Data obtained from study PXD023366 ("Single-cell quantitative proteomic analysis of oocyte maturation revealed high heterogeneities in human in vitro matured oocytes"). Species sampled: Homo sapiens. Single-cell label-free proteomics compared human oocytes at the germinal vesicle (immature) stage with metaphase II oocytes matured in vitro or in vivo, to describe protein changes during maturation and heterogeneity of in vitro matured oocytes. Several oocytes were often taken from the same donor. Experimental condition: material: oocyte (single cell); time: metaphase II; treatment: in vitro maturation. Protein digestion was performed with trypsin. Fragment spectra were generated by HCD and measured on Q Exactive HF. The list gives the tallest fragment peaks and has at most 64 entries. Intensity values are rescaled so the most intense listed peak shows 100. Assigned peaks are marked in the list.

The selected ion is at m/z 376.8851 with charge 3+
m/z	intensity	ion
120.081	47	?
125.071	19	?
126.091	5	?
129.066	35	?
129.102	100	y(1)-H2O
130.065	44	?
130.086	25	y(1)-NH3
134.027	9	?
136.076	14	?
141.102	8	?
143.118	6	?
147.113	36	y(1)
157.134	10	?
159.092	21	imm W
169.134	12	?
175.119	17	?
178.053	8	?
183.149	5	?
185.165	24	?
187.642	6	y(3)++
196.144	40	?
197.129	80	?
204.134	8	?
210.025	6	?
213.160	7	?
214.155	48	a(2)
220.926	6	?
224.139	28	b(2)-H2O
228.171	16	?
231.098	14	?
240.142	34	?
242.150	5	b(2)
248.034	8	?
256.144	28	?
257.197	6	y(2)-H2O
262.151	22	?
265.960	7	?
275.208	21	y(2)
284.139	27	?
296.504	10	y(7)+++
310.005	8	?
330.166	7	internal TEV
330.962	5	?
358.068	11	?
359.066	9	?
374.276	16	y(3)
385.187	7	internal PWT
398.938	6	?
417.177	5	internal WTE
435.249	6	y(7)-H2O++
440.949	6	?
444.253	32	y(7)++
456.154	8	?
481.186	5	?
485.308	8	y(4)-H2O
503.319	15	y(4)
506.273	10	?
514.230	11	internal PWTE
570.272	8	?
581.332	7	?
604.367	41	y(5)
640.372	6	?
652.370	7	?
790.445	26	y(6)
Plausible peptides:
  QIPWTEVKK | 0.99
PTMs: none
Chemical formula: C53H85N13O14
Calculated monoisotopic mass: 1127.6339 Da
Explained intensity: 42%
Backbone bonds with an ion: 7 of 8
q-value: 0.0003
From protein: NACHT, LRR and PYD domains-containing protein 4 (NLRP4, Q96MN2)
Position in protein: 41-49
Organism: Homo sapiens
Neutral mass: 1127.633 Da
Residues whose order the peaks leave open: Q1-I2